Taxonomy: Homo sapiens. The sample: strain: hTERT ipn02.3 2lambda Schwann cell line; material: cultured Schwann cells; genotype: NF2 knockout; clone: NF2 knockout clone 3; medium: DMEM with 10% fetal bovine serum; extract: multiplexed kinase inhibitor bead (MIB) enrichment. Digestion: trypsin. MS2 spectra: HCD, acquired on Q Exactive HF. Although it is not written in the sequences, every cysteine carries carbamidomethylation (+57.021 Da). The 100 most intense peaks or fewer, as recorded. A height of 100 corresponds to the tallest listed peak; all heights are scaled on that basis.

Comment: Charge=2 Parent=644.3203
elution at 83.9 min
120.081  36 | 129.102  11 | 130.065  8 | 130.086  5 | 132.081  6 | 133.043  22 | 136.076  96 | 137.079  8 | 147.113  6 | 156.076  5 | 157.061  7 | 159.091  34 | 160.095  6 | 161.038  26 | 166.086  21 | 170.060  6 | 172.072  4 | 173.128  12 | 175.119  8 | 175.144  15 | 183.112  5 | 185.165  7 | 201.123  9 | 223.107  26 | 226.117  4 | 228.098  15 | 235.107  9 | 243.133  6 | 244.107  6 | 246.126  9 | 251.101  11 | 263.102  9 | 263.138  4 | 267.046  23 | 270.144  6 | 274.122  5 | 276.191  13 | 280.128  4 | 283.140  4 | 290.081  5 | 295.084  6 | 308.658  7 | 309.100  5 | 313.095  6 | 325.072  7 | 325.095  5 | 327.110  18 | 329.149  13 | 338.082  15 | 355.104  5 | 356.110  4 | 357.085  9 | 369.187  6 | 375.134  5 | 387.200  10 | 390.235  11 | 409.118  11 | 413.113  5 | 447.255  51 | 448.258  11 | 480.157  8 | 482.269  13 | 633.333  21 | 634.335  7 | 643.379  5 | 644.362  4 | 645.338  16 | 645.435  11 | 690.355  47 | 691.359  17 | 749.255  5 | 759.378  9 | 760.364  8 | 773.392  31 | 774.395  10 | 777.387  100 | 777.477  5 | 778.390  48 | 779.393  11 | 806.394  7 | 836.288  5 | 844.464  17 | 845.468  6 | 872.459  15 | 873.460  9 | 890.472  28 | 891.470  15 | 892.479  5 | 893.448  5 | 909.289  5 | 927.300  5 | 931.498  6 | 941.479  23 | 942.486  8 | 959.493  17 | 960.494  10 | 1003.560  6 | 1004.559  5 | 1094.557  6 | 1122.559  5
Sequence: RPDIYQVSYF
Posterior probability: 0.99
Alternative assignments: none in contention
PTMs: none
Formula: C61H86N14O17
Bond coverage: 6 of 9
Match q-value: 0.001
Protein match: AP2-associated protein kinase 1 (AAK1, Q2M2I8)
Residues: 301-310
Cleavage: one end was not made by the enzyme
Peaks accounted for: 120.081 [F immonium], 136.076 [Y immonium], 137.079 [Y immonium iso1], 166.086 [y1], 329.149 [y2], 369.187 [b3], 387.200 [b6 2+], 482.269 [b4], 773.392 [b6], 774.395 [b6 iso1], 844.464 [a7], 845.468 [a7 iso1], 872.459 [b7], 873.460 [b7 iso1], 931.498 [a8], 941.479 [b8-H2O], 942.486 [b8-H2O iso1], 959.493 [b8], 960.494 [b8 iso1], 1094.557 [a9], 1122.559 [b9]